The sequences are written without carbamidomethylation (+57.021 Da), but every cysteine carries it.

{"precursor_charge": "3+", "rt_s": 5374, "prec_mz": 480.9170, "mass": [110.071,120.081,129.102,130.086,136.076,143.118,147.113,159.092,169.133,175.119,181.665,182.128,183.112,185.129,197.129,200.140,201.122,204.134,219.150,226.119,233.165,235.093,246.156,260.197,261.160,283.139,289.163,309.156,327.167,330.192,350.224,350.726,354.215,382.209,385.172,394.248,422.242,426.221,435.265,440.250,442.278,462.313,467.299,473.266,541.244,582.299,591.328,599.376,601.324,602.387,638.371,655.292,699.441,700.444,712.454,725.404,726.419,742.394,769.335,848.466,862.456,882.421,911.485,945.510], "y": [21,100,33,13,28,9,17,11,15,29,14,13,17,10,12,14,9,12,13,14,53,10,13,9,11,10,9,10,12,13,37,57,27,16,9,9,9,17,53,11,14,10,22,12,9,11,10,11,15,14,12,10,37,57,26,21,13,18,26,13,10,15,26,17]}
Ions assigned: 110.071 -> imm H, 120.081 -> imm F, 175.119 -> y1, 200.140 -> a2, 289.163 -> y2, 385.172 -> y6²⁺, 394.248 -> b4-H2O, 426.221 -> y3, 541.244 -> y4, 655.292 -> y5, 769.335 -> y6, 882.421 -> y7
Peptide matches:
  QVIAFLNNDHNR [0.99]
Mods: none; Mass error: +1.5 ppm; Measured neutral mass: 1439.729 Da; Stretches of unproven order: Q1-F5

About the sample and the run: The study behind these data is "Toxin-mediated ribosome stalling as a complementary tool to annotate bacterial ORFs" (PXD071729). The biological source of the sample is Mycobacterium tuberculosis H37Rv. Digestion protease: trypsin. Recorded on Orbitrap Eclipse.